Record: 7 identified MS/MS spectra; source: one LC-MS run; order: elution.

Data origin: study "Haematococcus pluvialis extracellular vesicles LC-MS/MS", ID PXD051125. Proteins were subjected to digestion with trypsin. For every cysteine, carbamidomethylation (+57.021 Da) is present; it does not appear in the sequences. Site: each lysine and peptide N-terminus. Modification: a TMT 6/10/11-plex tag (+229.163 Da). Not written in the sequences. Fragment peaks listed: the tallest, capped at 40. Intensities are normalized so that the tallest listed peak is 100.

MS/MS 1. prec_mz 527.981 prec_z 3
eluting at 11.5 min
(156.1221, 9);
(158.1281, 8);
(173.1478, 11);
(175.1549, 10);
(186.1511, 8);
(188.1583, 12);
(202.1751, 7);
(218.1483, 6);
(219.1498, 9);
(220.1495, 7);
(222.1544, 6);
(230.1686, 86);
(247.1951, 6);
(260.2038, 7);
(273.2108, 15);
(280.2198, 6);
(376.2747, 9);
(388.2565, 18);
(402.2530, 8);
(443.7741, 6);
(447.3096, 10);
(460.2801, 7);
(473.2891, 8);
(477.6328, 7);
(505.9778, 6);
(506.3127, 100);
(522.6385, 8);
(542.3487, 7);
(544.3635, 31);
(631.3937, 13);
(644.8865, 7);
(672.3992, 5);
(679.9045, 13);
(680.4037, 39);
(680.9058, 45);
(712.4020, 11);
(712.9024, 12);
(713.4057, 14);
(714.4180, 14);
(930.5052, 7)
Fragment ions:
m/z 376.2747: y1
m/z 447.3096: y2
m/z 544.3635: y3
m/z 631.3937: y4
m/z 402.2530: b3^2
m/z 930.5052: y7-CH4SO
m/z 506.3127: precursor-CH4SO^3
m/z 230.1686: tag ion
Proposed peptide: KSEM(ox)SPAK isolated at M+1
Estimated confidence: fairly high, 85%
Alternative assignments: none in contention

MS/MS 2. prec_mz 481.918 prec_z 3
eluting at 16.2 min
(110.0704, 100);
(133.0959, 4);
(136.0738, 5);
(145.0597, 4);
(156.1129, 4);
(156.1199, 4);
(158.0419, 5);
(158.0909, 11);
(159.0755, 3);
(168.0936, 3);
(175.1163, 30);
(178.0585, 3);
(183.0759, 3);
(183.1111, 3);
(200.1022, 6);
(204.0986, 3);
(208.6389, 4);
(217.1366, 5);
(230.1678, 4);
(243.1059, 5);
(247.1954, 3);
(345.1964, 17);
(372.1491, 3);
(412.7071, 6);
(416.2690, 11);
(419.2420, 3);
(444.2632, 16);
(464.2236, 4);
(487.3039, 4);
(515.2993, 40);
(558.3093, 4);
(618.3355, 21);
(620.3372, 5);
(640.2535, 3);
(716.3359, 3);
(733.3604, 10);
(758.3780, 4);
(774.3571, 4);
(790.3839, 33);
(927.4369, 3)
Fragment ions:
m/z 175.1163: y1
m/z 419.2420: y3
m/z 618.3355: y5
m/z 733.3604: y6
m/z 790.3839: y7
m/z 927.4369: y8
m/z 464.2236: y8^2
m/z 345.1964: b1
m/z 444.2632: b2
m/z 515.2993: b3
m/z 412.7071: b6^2
m/z 158.0909: y1-NH3
m/z 716.3359: y6-NH3
m/z 416.2690: a2
m/z 487.3039: a3
m/z 200.1022: AQ internal
m/z 372.1491: GDAQ internal
m/z 110.0704: Imm-H
m/z 230.1678: tag ion
Proposed peptide: DVAHGDAQMIR isolated at M+2
Estimated confidence: high, 99%
Alternative assignments: none in contention

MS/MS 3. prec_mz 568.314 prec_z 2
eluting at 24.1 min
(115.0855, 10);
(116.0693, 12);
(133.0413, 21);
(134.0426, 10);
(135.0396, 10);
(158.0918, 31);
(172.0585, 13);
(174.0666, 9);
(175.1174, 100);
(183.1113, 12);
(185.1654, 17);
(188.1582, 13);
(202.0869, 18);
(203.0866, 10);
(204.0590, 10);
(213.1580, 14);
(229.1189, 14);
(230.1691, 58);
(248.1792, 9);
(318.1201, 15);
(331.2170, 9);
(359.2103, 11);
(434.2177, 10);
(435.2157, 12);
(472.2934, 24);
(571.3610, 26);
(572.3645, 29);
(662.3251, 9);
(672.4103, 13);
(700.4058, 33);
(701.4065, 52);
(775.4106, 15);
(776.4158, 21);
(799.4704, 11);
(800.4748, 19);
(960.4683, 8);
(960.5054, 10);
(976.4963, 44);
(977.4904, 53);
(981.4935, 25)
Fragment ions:
m/z 175.1174: y1
m/z 434.2177: y3
m/z 662.3251: y5
m/z 775.4106: y6
m/z 359.2103: b1
m/z 472.2934: b2
m/z 571.3610: b3
m/z 700.4058: b4
m/z 799.4704: b5
m/z 158.0918: y1-NH3
m/z 318.1201: y2-NH3
m/z 331.2170: a1
m/z 672.4103: a4
m/z 133.0413: Imm-C(cam)
m/z 230.1691: tag ion
m/z 572.3645: b3 iso1
m/z 701.4065: b4 iso1
m/z 776.4158: y6 iso1
m/z 800.4748: b5 iso1
Proposed peptide: ELVEVCR isolated at M+2
Estimated confidence: high, 99%
Alternative assignments: none in contention

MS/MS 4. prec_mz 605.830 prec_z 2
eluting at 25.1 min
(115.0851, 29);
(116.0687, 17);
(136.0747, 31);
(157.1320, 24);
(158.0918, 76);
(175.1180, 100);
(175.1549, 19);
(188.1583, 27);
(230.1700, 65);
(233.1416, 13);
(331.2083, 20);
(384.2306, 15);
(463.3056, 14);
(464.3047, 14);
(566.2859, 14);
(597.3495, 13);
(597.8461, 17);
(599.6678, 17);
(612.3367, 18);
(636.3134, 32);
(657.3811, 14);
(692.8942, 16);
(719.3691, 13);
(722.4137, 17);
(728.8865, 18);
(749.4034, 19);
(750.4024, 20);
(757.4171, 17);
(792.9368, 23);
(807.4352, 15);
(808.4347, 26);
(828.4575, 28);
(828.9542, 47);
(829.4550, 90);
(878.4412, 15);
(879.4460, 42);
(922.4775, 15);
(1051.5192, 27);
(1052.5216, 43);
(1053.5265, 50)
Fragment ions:
m/z 175.1180: y1
m/z 331.2083: y3
m/z 807.4352: y7
m/z 922.4775: y8
m/z 636.3134: b4
m/z 749.4034: b5
m/z 878.4412: b6
m/z 158.0918: y1-NH3
m/z 136.0747: Imm-Y
m/z 230.1700: tag ion
m/z 750.4024: b5 iso1
m/z 808.4347: y7 iso1
m/z 879.4460: b6 iso1
Proposed peptide: GDYAIEVGR isolated at M+2
Estimated confidence: high, 99%
Alternative assignments: none in contention

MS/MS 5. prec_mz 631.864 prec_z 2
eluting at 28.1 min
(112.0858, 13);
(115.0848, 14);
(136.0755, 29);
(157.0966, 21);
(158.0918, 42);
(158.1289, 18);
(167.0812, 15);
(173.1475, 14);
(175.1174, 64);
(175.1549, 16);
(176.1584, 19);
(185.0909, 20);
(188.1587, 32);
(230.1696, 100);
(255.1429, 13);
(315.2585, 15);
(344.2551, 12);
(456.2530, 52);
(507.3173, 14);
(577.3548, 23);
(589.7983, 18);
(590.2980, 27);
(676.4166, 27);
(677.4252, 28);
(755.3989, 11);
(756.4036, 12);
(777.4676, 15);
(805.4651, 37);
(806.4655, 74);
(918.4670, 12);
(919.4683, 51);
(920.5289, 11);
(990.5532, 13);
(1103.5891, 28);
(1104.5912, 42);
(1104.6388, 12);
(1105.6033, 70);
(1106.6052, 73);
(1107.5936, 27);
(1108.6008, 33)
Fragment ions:
m/z 175.1174: y1
m/z 456.2530: y4
m/z 755.3989: y7
m/z 918.4670: y8
m/z 577.3548: b3
m/z 676.4166: b4
m/z 805.4651: b5
m/z 158.0918: y1-NH3
m/z 255.1429: y2-NH3
m/z 315.2585: a1
m/z 777.4676: a5
m/z 112.0858: Imm-R-NH3
m/z 136.0755: Imm-Y
m/z 230.1696: tag ion
m/z 677.4252: b4 iso1
m/z 756.4036: y7 iso1
m/z 806.4655: b5 iso1
m/z 919.4683: y8 iso1
Proposed peptide: LYAVEPSPR isolated at M+2
Estimated confidence: high, 99%
Alternative assignments: none in contention

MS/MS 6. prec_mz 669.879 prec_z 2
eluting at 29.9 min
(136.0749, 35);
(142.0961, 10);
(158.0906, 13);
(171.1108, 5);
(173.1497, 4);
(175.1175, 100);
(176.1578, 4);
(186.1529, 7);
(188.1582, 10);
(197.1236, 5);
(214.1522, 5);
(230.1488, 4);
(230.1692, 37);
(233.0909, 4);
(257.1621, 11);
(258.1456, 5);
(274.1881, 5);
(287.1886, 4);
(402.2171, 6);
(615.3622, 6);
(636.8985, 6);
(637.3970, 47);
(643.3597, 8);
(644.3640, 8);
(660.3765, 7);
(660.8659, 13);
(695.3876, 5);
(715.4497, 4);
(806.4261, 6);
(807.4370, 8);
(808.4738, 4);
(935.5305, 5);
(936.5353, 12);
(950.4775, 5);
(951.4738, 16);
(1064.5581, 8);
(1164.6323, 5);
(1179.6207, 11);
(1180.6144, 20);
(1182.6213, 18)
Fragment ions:
m/z 175.1175: y1
m/z 274.1881: y2
m/z 935.5305: y8
m/z 287.1886: b1
m/z 402.2171: b2
m/z 643.3597: b4
m/z 806.4261: b5
m/z 950.4775: b7
m/z 158.0906: y1-NH3
m/z 257.1621: y2-NH3
m/z 615.3622: a4
m/z 258.1456: SGI internal
m/z 136.0749: Imm-Y
m/z 230.1692: tag ion
m/z 644.3640: b4 iso1
m/z 807.4370: b5 iso1
m/z 936.5353: y8 iso1
m/z 951.4738: b7 iso1
Proposed peptide: GDQLYSGIVR isolated at M+2
Estimated confidence: high, 99%
Alternative assignments: none in contention

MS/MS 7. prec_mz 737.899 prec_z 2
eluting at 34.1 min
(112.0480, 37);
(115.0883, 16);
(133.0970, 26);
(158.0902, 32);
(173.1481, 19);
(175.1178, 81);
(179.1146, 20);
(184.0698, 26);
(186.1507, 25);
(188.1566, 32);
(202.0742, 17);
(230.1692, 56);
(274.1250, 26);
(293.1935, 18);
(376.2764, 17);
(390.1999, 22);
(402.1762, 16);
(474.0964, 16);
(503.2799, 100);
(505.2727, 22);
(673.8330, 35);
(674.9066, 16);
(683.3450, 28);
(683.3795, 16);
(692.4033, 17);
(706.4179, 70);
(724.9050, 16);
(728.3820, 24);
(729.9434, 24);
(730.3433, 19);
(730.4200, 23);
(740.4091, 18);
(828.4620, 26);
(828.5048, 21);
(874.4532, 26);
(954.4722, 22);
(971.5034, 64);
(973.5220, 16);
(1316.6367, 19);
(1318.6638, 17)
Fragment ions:
m/z 175.1178: y1
m/z 874.4532: y8
m/z 971.5034: y9
m/z 390.1999: b1
m/z 503.2799: b2
m/z 728.3820: b4
m/z 158.0902: y1-NH3
m/z 954.4722: y9-NH3
m/z 230.1692: tag ion
Proposed peptide: CLPQVGAALCR isolated at M+1
Estimated confidence: high, 99%
Alternative assignments: none in contention